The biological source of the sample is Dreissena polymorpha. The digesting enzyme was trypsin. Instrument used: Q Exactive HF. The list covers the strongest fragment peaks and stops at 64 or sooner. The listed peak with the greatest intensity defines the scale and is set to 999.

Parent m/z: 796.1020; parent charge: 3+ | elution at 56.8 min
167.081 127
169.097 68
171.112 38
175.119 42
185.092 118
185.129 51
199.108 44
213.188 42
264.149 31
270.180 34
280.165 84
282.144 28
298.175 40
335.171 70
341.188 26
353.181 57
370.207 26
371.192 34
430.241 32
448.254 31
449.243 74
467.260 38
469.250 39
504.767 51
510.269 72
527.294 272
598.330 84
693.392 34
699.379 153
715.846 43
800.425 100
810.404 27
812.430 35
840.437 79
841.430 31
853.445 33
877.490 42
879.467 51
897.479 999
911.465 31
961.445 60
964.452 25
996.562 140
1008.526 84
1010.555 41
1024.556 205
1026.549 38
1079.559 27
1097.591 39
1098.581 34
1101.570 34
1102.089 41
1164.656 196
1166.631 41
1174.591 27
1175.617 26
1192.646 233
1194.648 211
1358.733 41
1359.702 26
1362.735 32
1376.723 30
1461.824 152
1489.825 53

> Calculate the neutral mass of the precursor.
M = (m/z − 1.00728) × 3 = 2385.284 Da.

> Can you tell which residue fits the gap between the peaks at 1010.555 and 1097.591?
A gap of 87.036 fits serine (S), residue mass 87.032.

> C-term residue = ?
The residue is arginine (R).

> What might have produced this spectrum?
#1 IAPSRPAPSFPAPSIPTTAPPSAR	99%

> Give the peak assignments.
167.081 int. PS-H2O | 169.097 int. AP | 171.112 int. PT-CO | 175.119 y(1) | 185.092 int. PS | 185.129 b(2) | 199.108 int. PT | 264.149 y(5)++ | 280.165 int. PSI-H2O | 282.144 int. PPS | 298.175 int. PSI | 341.188 y(7)-H2O++ | 353.181 int. PAPS | 371.192 int. PTTA | 430.241 y(4) | 449.243 y(9)++ | 510.269 y(5)-NH3 | 527.294 y(5) | 598.330 y(6) | 699.379 y(7) | 800.425 y(8) | 877.490 b(9) | 879.467 y(9)-H2O | 897.479 y(9) | 996.562 a(10) | 1010.555 y(10) | 1024.556 b(10) | 1097.591 y(11) | 1164.656 a(12) | 1175.617 b(12)-NH3 | 1192.646 b(12) | 1194.648 y(12) | 1358.733 b(14)-H2O | 1359.702 b(14)-NH3 | 1362.735 y(14) | 1376.723 b(14) | 1461.824 a(15) | 1489.825 b(15)

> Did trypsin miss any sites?
No.

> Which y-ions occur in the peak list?
y1, y4, y5, y6, y7, y8, y9, y10, y11, y12 and y14.